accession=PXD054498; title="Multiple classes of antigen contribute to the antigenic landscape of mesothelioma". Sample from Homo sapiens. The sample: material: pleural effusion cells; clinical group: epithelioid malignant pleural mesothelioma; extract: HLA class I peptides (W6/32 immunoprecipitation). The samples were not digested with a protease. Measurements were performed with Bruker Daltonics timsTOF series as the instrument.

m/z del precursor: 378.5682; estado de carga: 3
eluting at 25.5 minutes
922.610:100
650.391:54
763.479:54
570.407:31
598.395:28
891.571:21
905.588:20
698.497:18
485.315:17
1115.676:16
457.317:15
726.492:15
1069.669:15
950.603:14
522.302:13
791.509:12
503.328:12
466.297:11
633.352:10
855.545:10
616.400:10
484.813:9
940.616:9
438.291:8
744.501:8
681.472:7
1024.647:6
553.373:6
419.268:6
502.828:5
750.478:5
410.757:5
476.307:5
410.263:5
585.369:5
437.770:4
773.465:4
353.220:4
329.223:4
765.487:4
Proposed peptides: {"ELKIKRSLF": 0.99}
Modifications: none; Theoretical neutral mass: 1132.6968 Da; Intensity explained: 40%; Bond coverage: 7 of 8; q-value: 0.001; Residues whose order the peaks leave open: R6-S7
Assignments: 353.220 = b3-H2O, 419.268 = b7-H2O^2, 437.770 = y7-NH3^2, 466.297 = b4-H2O, 476.307 = b8-NH3^2, 484.813 = b8^2, 485.315 = internal-IKRS, 502.828 = y8^2, 522.302 = y4, 633.352 = y5-NH3, 650.391 = y5, 750.478 = b6-H2O, 763.479 = y6, 855.545 = b7, 891.571 = y7, 950.603 = b8-H2O